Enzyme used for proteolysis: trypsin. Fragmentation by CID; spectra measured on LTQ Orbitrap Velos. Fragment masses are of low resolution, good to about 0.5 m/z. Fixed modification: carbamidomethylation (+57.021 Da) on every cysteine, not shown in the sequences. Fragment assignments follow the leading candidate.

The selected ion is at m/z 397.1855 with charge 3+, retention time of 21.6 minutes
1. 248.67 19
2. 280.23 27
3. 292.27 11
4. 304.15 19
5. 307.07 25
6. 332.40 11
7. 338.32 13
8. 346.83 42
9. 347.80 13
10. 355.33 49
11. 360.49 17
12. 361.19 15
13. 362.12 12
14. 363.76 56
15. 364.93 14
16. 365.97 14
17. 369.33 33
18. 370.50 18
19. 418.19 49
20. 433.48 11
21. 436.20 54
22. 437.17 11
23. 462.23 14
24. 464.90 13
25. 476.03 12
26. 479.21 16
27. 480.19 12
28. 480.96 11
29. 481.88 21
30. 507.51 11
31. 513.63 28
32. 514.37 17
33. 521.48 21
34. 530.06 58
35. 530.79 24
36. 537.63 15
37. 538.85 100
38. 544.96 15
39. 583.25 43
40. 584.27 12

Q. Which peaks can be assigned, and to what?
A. 307.07: y2 +CK, 436.20: y3 +E, 583.25: y4 +F, 292.27: y4++, 481.88: y7++ +HNQ, 538.85: y8++ +N, 479.21: b4, 304.15: b5++ +Q, 437.17: y3 13C, 584.27: y4 13C

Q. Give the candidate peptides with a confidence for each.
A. LNHNQFECK (secure)

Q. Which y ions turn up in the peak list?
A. y2, y3, y4, y7 and y8.

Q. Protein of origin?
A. DNA-directed RNA polymerase II subunit RPB2 (RPB2, P08518), residues 1175 to 1183.

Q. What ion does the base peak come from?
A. m/z 538.85, ion y8++, the last 8 residues (NHNQFECK), charge 2+.